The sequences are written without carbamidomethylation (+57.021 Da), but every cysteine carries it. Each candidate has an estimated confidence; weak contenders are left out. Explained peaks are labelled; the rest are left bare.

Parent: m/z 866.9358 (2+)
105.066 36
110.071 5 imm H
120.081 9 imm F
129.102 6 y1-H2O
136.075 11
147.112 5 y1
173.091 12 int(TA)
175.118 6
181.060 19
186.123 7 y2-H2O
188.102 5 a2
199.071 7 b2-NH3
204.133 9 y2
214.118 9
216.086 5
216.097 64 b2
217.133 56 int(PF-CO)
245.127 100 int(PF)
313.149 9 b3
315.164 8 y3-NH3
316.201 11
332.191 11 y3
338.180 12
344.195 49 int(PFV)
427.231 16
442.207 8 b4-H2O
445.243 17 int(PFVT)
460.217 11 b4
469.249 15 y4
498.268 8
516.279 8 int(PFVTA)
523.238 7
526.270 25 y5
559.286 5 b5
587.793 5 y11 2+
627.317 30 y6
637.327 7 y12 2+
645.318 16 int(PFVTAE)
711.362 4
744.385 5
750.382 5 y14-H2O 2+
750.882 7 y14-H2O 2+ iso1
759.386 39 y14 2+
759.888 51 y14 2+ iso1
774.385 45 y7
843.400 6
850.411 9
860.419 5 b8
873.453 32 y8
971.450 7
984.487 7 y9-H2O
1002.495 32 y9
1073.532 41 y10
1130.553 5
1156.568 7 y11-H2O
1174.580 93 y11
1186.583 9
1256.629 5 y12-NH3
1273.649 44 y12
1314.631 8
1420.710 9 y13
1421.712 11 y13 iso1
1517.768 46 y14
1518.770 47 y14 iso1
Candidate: SQPFVTAEVFTGHQGK
Reliability: almost certain
Other contenders: none found
Chemical formula: C78H117N21O24; Theoretical neutral mass: 1731.8580 Da; Precursor mass error: -0.6 ppm; Explained intensity: 84%; Bond coverage: 14 of 15; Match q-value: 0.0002; Observed mass: 1731.857 Da; Peptide ends: one end was not made by the enzyme

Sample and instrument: Species sampled: Actinia fragacea. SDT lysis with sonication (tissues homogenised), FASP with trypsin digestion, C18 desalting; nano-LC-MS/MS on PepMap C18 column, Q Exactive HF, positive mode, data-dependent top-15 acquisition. Conditions of this sample: extract: SDT buffer protein extract, trypsin digest. Protein cleavage by trypsin. The mass spectrometer used for acquisition was Q Exactive HF.